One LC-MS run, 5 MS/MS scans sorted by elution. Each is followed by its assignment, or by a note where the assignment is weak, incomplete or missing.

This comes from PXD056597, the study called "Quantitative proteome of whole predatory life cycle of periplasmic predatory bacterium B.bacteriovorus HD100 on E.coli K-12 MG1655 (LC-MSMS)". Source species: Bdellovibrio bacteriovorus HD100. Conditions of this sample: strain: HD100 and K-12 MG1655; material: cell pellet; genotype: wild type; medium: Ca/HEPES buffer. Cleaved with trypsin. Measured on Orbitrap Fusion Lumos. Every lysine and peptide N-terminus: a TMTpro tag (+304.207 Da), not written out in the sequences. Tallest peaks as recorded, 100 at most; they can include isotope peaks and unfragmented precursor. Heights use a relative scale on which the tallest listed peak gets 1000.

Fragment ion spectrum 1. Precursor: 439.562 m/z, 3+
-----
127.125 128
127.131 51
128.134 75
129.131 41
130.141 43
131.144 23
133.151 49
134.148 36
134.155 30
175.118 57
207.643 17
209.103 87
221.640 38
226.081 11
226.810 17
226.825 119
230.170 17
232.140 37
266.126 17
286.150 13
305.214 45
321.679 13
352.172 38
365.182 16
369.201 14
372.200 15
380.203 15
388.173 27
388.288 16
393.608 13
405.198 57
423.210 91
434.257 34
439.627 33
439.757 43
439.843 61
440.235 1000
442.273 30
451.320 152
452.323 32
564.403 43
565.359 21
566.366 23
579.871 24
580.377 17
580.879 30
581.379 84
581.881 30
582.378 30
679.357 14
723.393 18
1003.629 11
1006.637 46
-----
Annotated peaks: none made
Candidates, best first: no reliable match

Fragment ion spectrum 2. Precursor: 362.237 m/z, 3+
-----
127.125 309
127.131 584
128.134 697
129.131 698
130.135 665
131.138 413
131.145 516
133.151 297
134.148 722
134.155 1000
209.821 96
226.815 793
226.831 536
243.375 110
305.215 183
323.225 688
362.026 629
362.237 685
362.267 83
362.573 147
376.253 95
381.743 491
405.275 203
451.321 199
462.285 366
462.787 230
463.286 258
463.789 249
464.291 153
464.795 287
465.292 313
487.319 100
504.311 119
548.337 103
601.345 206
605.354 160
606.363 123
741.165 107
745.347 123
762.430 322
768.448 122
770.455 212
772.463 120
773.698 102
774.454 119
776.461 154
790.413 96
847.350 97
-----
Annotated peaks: none made
Candidates, best first: no reliable match

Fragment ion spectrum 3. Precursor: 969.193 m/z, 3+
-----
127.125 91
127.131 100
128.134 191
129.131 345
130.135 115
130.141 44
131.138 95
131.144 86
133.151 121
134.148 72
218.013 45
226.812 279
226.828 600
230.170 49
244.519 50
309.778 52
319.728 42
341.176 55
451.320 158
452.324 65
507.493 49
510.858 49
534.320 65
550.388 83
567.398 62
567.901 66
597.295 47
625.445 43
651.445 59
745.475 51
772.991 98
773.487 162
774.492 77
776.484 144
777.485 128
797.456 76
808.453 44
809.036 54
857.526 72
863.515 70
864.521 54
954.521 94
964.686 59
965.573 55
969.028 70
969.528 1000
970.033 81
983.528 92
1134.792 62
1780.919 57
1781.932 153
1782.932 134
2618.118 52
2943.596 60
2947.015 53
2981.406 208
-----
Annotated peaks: none made
Candidates, best first: none found

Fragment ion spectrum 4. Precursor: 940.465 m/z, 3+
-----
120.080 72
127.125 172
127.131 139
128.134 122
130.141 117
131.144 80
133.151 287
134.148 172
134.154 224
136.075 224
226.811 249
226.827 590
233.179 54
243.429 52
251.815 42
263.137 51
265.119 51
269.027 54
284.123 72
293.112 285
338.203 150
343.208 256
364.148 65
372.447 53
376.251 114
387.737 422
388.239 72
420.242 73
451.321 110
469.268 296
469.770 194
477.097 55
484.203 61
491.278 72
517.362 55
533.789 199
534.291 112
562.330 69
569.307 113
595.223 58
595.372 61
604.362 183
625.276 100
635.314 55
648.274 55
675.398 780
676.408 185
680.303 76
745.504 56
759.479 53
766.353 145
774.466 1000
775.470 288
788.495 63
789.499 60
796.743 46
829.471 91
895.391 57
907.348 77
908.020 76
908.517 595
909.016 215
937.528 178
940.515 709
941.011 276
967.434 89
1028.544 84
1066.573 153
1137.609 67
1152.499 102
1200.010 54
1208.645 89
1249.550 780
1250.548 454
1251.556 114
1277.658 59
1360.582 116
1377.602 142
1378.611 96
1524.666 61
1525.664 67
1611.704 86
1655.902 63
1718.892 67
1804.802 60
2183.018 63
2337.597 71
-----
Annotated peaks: none made
Candidates, best first: no peptide assigned

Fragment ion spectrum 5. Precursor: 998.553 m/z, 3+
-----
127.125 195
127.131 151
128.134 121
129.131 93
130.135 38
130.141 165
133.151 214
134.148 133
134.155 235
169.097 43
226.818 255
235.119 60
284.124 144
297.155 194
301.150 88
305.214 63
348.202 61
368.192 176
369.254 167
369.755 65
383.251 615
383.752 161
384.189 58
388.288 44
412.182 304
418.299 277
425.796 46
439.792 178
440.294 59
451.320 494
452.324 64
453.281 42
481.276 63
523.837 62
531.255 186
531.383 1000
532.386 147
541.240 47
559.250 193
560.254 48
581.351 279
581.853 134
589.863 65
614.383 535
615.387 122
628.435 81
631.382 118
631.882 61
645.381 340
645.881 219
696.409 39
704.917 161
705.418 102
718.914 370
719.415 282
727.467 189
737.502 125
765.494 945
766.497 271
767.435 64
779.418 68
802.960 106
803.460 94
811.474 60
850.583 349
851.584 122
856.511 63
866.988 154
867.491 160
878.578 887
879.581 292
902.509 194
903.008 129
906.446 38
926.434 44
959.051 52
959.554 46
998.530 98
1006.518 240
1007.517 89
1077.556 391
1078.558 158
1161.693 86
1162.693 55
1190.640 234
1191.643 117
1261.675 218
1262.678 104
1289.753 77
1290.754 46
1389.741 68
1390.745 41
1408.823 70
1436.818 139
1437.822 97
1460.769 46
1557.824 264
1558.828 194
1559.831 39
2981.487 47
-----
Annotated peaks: none made
Candidates, best first: unknown